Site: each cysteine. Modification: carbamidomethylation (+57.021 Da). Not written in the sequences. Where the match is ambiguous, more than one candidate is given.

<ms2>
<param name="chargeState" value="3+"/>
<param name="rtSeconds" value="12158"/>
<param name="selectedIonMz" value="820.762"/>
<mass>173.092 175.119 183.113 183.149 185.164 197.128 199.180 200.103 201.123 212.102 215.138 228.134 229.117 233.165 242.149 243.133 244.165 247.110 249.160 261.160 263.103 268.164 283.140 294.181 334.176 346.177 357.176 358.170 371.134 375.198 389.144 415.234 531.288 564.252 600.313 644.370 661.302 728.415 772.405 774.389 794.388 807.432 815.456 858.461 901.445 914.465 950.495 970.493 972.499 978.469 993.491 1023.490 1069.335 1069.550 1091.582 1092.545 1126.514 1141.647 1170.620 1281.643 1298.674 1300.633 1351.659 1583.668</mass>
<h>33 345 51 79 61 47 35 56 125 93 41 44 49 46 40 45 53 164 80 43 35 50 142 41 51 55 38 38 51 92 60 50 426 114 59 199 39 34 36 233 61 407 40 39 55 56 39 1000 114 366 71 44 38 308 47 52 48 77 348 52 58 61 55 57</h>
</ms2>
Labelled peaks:
| m/z | ion |
|---|---|
| 175.119 | y1 |
| 375.198 | y3 |
| 531.288 | y5 |
| 644.370 | y6 |
| 807.432 | y7 |
| 970.493 | y8 |
| 1069.550 | y9 |
| 1170.620 | y10 |
| 1298.674 | y11 |
| 247.110 | b2 |
| 346.177 | b3 |
| 564.252 | b5 |
| 661.302 | b6 |
| 774.389 | b7 |
| 978.469 | b9 |
| 358.170 | y3-NH3 |
| 1281.643 | y11-NH3 |
| 183.113 | b2-CH4SO |
| 200.103 | int. AQ |
| 201.123 | int. TV |
| 228.134 | int. GVA |
| 233.165 | int. LF-CO |
| 242.149 | int. GIA |
| 261.160 | int. LF |
| 334.176 | int. YLG |
| 357.176 | int. GVAE |
| 415.234 | int. PLFG |
First choice: VM[Oxidation]VM[Oxidation]APLFGIAQTVYYLGVAER
How sure: 0.99
Modifications: oxidation on M2 and oxidation on M4 | Bonds covered: 15 of 21 | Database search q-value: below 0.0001 | Observed mass: 2459.264 Da | Stretches of unproven order: V1-M2, M4-A5, F8-G9, I10-A11, G18-V19, A20-E21

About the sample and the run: The sample was taken from Schistosoma mansoni. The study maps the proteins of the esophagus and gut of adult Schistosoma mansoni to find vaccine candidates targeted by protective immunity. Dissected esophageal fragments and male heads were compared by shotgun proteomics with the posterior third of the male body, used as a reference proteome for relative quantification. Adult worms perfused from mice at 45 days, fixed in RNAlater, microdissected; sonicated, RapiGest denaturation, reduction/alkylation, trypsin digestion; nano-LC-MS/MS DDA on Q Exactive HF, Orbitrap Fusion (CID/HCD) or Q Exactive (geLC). The sample: material: male head; time: adult, 45 days after mouse infection; sex: male. Digested with trypsin.